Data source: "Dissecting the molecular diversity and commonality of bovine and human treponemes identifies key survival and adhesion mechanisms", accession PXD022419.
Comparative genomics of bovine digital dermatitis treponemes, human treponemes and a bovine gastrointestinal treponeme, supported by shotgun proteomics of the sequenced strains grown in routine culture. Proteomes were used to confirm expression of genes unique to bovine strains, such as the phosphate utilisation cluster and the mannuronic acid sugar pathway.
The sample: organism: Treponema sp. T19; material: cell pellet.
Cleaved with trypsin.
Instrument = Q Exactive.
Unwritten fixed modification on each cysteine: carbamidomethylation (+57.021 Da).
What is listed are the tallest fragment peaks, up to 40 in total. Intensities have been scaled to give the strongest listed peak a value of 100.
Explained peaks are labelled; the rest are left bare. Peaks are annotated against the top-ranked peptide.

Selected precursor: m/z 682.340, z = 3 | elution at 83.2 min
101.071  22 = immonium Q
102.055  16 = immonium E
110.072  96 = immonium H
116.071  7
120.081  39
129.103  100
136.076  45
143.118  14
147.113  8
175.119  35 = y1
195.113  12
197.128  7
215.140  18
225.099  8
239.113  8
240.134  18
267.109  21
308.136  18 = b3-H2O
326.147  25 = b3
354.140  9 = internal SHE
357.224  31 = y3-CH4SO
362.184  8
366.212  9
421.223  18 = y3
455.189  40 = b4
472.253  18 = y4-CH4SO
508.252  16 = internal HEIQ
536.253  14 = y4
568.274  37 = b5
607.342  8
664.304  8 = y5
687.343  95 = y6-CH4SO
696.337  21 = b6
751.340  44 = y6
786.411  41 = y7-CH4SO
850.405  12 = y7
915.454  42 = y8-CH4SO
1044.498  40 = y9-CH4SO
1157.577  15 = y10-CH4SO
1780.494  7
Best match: TSHEIQKIEEVSQDVM(+15.99)R (99%)
Chemical formula: C84H141N25O32S; Theoretical neutral mass: 2043.9895 Da; Matched intensity: 68%; Bonds covered: 10 of 16; Neutral mass: 2043.998 Da